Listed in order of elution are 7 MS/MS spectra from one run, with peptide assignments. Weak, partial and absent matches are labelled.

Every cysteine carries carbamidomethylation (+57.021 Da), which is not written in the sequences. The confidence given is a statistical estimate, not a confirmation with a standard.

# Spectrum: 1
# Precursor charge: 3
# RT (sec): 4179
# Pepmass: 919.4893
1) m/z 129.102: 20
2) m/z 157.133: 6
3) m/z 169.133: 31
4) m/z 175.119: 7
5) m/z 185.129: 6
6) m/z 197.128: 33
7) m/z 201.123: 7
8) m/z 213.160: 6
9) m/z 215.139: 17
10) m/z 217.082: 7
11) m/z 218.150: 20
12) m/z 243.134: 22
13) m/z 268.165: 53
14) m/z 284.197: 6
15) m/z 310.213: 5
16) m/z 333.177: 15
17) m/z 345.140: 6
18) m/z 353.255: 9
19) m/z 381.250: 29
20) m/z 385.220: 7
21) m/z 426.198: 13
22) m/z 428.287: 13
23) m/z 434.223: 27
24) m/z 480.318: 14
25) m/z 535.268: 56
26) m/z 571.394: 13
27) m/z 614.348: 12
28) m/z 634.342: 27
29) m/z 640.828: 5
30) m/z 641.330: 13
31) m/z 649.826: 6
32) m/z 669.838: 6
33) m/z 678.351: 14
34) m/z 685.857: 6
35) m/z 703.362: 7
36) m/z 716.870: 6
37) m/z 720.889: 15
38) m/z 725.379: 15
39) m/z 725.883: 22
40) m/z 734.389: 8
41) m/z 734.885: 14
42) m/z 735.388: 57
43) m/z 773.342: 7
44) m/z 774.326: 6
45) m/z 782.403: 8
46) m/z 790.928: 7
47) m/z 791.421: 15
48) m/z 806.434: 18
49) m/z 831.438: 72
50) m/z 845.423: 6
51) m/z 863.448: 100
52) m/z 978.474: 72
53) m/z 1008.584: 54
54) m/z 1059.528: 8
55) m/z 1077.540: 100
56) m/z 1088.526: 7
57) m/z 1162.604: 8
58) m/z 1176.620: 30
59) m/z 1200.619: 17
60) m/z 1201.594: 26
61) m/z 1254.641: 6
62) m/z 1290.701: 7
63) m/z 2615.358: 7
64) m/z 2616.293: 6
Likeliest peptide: LESEQGEKVSLPVALVVDGATVTTDAK [very strong, 99%]
Interpreted peaks: {"y11": 1077.540, "y9": 863.448, "y10": 978.474, "y7": 735.388, "y5": 535.268, "int(PVA)": 268.165, "int(PV)": 197.128, "int(PV-CO)": 169.133, "y12": 1176.620, "int(LPVA)": 381.250, "y6": 634.342, "y4": 434.223, "b2": 243.134, "b14-NH3(2+)": 725.883, "y1-H2O": 129.102, "y2": 218.150, "y8": 806.434, "b11": 1200.619, "a2": 215.139, "b14-H2O(2+)": 725.379, "y3": 333.177, "b14(2+) isotope": 734.885, "int(PVALV)": 480.318, "int(KVSL)": 428.287, "y11-H2O": 1059.528, "b14(2+)": 734.389, "y2-NH3": 201.123, "b15(2+)": 790.928, "b7": 773.342, "int(ES)": 217.082, "int(SEQ)": 345.140, "int(VAL)": 284.197, "int(AL-CO)": 157.133, "int(AL)": 185.129, "int(LV)": 213.160, "int(LPV)": 310.213, "b12-NH3(2+)": 640.828}

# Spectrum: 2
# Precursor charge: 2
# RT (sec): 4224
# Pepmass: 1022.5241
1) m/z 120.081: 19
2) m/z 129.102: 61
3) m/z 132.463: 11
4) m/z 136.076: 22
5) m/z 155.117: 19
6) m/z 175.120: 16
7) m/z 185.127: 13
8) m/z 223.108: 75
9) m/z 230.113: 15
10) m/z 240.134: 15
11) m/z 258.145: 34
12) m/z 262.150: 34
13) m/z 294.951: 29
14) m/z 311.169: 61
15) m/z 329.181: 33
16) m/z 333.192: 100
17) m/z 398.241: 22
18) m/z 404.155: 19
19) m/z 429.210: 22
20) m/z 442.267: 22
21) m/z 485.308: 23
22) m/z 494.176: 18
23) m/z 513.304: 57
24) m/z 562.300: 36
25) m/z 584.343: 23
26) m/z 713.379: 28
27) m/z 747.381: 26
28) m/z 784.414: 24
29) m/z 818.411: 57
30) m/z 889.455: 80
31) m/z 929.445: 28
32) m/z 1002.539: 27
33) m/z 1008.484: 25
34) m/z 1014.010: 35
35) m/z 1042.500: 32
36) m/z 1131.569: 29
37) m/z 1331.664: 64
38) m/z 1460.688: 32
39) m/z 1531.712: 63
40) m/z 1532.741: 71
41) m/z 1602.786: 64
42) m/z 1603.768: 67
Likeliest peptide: KEALAAEAEELAANATQWK [very strong, 99%]
Interpreted peaks: {"y2": 333.192, "y8": 889.455, "y15 isotope": 1603.768, "y15": 1602.786, "y12": 1331.664, "y1-H2O": 129.102, "b3-H2O": 311.169, "b5": 513.304, "y7": 818.411, "y4": 562.300, "p-NH3(2+)": 1014.010, "b2": 258.145, "b3": 329.181, "y13": 1460.688, "b10": 1042.500, "y10": 1131.569, "b7": 713.379, "y9": 1002.539, "y6": 747.381, "b8": 784.414, "a5": 485.308, "b6": 584.343, "b4": 442.267, "b2-H2O": 240.134, "int(TQ)": 230.113, "int(AL)": 185.127}

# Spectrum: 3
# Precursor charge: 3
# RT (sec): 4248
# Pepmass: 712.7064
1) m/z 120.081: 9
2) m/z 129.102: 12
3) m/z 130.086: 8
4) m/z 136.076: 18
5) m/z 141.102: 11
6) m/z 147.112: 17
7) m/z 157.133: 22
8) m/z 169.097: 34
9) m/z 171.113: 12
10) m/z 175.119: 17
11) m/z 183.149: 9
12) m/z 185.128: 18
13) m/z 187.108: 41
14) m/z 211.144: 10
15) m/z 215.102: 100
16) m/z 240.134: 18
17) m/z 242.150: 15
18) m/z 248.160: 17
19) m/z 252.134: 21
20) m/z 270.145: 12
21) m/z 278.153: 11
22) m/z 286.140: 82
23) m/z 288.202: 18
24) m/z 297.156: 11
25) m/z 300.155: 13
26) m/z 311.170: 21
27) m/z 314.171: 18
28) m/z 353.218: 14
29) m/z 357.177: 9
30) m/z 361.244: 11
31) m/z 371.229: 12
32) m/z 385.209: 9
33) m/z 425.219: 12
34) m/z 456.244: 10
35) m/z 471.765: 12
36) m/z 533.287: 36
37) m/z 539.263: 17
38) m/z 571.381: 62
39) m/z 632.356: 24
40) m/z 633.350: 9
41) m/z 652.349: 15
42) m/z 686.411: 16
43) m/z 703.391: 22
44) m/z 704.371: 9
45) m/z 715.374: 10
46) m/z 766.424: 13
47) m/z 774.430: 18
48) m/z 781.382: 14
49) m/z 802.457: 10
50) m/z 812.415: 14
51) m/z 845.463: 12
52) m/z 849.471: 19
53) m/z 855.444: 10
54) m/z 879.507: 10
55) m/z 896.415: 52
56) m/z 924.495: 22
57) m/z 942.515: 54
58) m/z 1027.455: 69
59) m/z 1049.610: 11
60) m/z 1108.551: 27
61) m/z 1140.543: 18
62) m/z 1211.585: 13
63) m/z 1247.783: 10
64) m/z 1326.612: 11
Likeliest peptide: VDSSLLGGTVVGSDYDPLLTK [strong, 90%]
Interpreted peaks: {"b2": 215.102, "y5": 571.381, "a2": 187.108, "y10": 1108.551, "y7": 849.471, "Y immonium": 136.076, "y1": 147.112, "y2": 248.160, "y6": 686.411, "b9-H2O": 812.415, "y1-H2O": 129.102, "int(SLLG)": 371.229, "y3": 361.244, "y13(2+)": 704.371, "y1-NH3": 130.086}

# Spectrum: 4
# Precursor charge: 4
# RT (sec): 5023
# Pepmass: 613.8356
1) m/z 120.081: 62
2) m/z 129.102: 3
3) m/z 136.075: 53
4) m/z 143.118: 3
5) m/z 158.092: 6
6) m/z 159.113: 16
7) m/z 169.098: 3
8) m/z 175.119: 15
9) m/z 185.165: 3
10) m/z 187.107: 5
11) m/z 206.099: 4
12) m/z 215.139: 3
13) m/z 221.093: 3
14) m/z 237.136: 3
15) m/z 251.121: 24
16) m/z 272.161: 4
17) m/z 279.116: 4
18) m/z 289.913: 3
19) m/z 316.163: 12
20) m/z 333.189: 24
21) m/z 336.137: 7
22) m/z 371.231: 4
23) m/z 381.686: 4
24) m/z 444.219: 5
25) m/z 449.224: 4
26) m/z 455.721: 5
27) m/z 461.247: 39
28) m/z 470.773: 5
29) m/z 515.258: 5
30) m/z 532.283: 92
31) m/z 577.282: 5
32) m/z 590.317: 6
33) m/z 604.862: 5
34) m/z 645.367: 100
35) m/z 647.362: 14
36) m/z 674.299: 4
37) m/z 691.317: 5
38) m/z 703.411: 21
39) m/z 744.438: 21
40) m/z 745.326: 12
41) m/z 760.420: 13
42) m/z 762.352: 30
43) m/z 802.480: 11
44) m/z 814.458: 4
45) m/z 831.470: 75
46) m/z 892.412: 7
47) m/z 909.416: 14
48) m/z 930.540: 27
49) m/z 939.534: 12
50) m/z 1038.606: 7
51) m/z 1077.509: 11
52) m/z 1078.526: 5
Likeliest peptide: not identified
A peptide near this m/z would explain some peaks: MFGIQNAFVSVLAQGTR [z=3] - y1 175.119, b2 279.116, y3 333.189, b3 336.137, b4 449.224, y4 461.247, y5 532.283, b5 577.282, y6 645.367, b6 691.317, y7 744.438, b7 762.352, y8 831.470, b8 909.416, y9 930.540

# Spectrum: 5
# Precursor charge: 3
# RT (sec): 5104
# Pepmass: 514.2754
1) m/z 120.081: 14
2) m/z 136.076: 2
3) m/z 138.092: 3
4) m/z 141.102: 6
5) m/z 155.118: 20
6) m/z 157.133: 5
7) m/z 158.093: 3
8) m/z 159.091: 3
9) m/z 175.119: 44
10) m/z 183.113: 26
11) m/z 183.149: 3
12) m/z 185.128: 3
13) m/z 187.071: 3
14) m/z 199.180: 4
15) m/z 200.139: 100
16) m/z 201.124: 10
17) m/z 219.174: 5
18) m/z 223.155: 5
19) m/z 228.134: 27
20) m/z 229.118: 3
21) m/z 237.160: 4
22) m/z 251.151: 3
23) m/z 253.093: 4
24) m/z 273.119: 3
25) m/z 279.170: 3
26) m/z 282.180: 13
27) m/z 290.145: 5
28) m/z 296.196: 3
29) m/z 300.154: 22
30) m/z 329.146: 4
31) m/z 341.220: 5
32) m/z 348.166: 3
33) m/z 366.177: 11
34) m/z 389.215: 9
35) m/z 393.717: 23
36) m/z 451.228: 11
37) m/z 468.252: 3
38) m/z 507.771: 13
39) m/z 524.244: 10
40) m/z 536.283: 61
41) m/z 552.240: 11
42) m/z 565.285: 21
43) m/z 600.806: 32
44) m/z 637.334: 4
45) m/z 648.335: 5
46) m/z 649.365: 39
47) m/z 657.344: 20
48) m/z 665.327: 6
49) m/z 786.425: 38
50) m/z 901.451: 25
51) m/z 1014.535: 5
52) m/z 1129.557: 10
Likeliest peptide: NLLADLDHIFVDR [very strong, 99%]
Interpreted peaks: {"a2": 200.139, "y4": 536.283, "y1": 175.119, "y5": 649.365, "y6": 786.425, "y10(2+)": 600.806, "b2": 228.134, "y7": 901.451, "y6(2+)": 393.717, "int(LAD)": 300.154, "y9(2+)": 565.285, "y11(2+)": 657.344, "F immonium": 120.081, "y8(2+)": 507.771, "int(LDH)": 366.177, "y7(2+)": 451.228, "y9": 1129.557, "int(DL-CO)": 201.124, "y3": 389.215, "int(LA-CO)": 157.133, "y2": 290.145, "y8": 1014.535, "b3": 341.220, "y11-H2O(2+)": 648.335, "int(HI-CO)": 223.155, "int(DH)": 253.093, "int(LA)": 185.128, "int(DL)": 229.118, "y1-NH3": 158.093, "y2-NH3": 273.119, "int(AD)": 187.071, "int(HI)": 251.151}

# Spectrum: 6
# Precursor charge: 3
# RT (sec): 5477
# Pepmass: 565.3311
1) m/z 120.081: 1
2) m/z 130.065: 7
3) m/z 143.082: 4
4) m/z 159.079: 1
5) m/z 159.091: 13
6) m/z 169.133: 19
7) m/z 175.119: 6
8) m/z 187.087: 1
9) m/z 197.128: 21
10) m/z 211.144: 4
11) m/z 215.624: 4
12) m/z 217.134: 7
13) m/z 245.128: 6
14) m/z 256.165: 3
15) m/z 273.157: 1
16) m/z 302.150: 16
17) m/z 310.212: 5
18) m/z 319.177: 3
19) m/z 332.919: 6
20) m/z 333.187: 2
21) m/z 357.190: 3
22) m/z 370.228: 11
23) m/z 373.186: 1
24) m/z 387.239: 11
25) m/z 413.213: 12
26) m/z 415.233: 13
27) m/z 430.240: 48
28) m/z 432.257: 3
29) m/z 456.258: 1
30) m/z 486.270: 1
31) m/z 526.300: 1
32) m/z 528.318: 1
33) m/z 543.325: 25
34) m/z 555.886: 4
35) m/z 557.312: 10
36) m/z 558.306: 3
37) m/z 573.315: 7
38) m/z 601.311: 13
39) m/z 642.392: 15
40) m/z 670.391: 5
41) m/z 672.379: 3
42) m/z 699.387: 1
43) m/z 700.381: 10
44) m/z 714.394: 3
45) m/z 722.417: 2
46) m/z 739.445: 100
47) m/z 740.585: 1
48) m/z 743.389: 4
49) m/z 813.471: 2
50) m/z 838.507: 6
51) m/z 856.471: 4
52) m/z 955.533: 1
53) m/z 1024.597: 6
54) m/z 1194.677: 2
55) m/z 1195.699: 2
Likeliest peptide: AALPFGLWVPVLPGTR [very strong, 99%]
Interpreted peaks: {"y7": 739.445, "y4": 430.240, "y5": 543.325, "int(VP)": 197.128, "int(VP-CO)": 169.133, "int(PFG)": 302.150, "y6": 642.392, "int(LPFG)": 415.233, "W immonium": 159.091, "int(PFGLW)": 601.311, "y4-NH3": 413.213, "y7(2+)": 370.228, "int(PFGLWV)": 700.381, "b6": 557.312, "int(PF-CO)": 217.134, "int(PF)": 245.128, "y8": 838.507, "y1": 175.119, "y9": 1024.597, "int(PVL)": 310.212, "b7": 670.391, "b8": 856.471, "b2": 143.082, "int(LP)": 211.144, "y4(2+)": 215.624, "int(GLW)": 357.190, "b3": 256.165, "b6 isotope": 558.306, "y7-NH3": 722.417, "y3": 333.187, "b9": 955.533, "y5-NH3": 526.300, "F immonium": 120.081, "int(GLWV)": 456.258, "int(GT)": 159.079}

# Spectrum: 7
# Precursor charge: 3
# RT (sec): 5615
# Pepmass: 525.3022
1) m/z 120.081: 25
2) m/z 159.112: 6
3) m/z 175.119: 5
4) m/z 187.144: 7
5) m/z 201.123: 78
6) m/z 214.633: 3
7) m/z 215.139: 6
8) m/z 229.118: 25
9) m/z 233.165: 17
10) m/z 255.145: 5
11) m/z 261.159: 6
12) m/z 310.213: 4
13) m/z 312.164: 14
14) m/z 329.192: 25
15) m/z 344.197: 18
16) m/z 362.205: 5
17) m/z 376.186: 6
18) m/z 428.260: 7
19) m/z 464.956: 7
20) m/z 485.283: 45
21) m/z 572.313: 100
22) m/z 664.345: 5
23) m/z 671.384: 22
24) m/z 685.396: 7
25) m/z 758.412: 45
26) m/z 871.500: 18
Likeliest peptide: DLFLTLLSVSGVGPR [very strong, 99%]
Interpreted peaks: {"y6": 572.313, "a2": 201.123, "y8": 758.412, "y5": 485.283, "y3": 329.192, "b2": 229.118, "F immonium": 120.081, "y7": 671.384, "y9": 871.500, "int(FLT-H2O)": 344.197, "int(LF-CO)": 233.165, "y3-NH3": 312.164, "y4": 428.260, "int(LT-CO)": 187.144, "b6-H2O": 685.396, "b3": 376.186, "int(LT)": 215.139, "int(LF)": 261.159, "int(FLT)": 362.205, "y2-NH3": 255.145, "y1": 175.119, "y4(2+)": 214.633}

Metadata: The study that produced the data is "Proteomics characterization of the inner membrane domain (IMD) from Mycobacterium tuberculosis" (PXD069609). The sample was sourced from Mycobacterium tuberculosis TBR27. Membrane domains of Mycobacterium tuberculosis were separated by sucrose density gradient into the inner membrane domain (IMD) and the conventional plasma membrane-cell wall fraction (PM-CW). Proteomes were compared in biological triplicates. A separate IP experiment used PyrD-HA to purify IMD vesicles, with wild-type as negative control. The sample: material: inner membrane domain fraction; medium: Middlebrook 7H9 with OADC. Cleavage enzyme: trypsin. Acquisition instrument: Q Exactive.